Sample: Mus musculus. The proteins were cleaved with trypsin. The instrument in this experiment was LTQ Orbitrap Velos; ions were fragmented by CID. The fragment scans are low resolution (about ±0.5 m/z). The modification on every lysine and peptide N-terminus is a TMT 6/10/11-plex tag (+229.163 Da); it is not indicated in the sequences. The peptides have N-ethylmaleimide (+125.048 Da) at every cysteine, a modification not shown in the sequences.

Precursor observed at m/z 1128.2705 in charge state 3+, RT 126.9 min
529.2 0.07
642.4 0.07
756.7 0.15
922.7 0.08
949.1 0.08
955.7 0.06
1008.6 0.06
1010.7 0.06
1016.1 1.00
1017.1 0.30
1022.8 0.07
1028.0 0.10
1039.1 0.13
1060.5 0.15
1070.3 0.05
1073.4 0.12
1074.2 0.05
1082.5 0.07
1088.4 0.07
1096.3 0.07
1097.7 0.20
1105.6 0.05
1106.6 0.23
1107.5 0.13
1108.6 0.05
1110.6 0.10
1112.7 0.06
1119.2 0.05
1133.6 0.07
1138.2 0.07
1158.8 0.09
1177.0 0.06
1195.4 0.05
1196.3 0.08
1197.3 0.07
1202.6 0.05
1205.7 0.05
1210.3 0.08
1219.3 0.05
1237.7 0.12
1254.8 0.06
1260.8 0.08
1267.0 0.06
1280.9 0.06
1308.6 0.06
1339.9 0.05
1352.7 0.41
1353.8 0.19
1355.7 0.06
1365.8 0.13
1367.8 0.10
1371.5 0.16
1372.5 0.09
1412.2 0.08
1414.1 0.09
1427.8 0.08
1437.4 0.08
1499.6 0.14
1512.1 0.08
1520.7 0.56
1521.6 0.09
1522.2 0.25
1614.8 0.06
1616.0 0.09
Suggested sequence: LPANALLGEEN(deam)KGFYYLMQELPQER
Est. probability: 90%
Modified residues: deamidation on N11; Monoisotopic mass: 3381.7685 Da; Precursor error: +6.3 ppm; Intensity explained: 41%; Cleavages seen: 9 of 24; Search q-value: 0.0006; Taxon: Mus musculus; Order not shown by the fragments: P2-L7, K12-Y15, Y16-E20, P22-R25
Peak assignments:
y14^2	1016.1
y24^2	1520.7
b11	1352.7
b11+i	1353.8
b20^2	1371.5
b15^2	1039.1
y15^2	1073.4
b10	1237.7
y24-18^2 or y24-17^2	1512.1
b7	922.7
y5	642.4
y4	529.2
y16^2	1138.2
y17^2	1202.6